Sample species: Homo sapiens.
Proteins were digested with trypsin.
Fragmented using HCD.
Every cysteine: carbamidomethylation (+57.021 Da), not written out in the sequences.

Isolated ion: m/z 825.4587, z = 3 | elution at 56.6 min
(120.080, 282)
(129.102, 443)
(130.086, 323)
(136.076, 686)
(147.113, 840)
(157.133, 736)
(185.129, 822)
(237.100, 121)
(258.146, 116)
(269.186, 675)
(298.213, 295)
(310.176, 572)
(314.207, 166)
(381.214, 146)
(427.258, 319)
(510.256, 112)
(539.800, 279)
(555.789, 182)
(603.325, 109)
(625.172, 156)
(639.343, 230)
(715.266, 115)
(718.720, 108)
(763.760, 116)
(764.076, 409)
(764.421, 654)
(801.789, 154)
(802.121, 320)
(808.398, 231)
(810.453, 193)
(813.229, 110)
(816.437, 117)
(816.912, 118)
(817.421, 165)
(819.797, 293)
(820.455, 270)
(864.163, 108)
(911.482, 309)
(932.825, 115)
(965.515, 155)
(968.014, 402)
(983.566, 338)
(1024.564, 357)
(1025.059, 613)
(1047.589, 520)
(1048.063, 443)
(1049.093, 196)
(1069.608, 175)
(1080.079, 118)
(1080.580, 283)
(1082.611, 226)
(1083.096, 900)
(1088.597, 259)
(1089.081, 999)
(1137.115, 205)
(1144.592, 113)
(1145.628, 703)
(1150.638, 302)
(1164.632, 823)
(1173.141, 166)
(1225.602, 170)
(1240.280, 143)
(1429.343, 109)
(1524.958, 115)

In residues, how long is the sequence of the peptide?
Peptide length = 22 residues.

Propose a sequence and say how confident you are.
ALIEILATRTNAEIRAIN(deam)EAYK
Match confidence: 90%
Also possible: ALIEILATRTN(deam)AEIRAINEAYK [10%]

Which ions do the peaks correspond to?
{"147.113": "y1", "310.176": "y2", "381.214": "y3", "510.256": "y4", "965.515": "y8", "539.800": "y9++", "911.482": "y16++", "968.014": "y17++", "1024.564": "y18++", "1089.081": "y19++", "1145.628": "y20++", "185.129": "b2", "298.213": "b3", "427.258": "b4", "1047.589": "b19++", "1083.096": "b20++", "1164.632": "b21++", "129.102": "y1-H2O", "130.086": "y1-NH3", "816.437": "y14-H2O++", "816.912": "y14-NH3++", "1080.079": "y19-H2O++", "1080.580": "y19-NH3++", "1137.115": "y20-NH3++", "157.133": "a2", "136.076": "immonium Y", "817.421": "y14-NH3++ M+1", "1025.059": "y18++ M+1"}

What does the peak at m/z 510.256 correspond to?
The peak at m/z 510.256 belongs to y4, i.e. the last 4 residues (EAYK), charge 1+.

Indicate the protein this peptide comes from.
Annexin A6 (ANXA6, P08133), residues 457 to 478.

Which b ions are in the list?
b2, b3, b4, b19, b20 and b21.

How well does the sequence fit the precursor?
By calculation the m/z is 825.4586, which means an error of +0.1 ppm.